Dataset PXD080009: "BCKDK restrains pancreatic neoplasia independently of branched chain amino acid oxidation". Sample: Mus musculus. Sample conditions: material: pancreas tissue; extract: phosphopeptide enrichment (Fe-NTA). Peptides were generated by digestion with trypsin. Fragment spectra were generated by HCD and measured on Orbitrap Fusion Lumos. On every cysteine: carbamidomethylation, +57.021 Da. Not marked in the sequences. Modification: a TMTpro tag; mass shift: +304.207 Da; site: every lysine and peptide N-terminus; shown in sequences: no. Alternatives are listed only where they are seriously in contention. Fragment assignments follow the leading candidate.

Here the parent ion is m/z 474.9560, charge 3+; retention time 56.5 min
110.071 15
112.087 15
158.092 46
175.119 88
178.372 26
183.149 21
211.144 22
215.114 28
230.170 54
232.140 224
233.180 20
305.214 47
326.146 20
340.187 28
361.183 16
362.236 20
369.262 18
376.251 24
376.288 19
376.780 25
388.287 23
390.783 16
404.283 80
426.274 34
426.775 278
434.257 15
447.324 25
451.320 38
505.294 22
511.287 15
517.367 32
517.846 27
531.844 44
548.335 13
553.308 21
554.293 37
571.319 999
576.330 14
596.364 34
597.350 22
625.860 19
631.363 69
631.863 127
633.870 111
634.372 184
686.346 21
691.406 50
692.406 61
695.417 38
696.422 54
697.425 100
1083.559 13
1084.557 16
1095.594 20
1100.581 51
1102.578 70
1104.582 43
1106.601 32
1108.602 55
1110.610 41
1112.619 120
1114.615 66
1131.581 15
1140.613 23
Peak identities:
175.12 y1
232.14 y2
361.18 y3
571.32 y5
686.35 y6
369.26 b1^2
426.78 b2^2
531.84 b4^2
596.36 b5^2
158.09 y1-NH3
215.11 y2-NH3
553.31 y5-H2O
554.29 y5-NH3
183.15 int. PL-CO
211.14 int. PL
340.19 int. PLE
112.09 immonium R-NH3
305.21 intact tag
Candidate peptides:
#1 KDPLEGR (prob. 0.99)
PTMs: only the fixed ones
Monoisotopic mass: 1421.8488 Da
Intensity explained: 50%
Bonds covered: 5 of 6
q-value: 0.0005
Protein: Malectin (Mlec, Q6ZQI3)
Precursor neutral mass: 1421.846 Da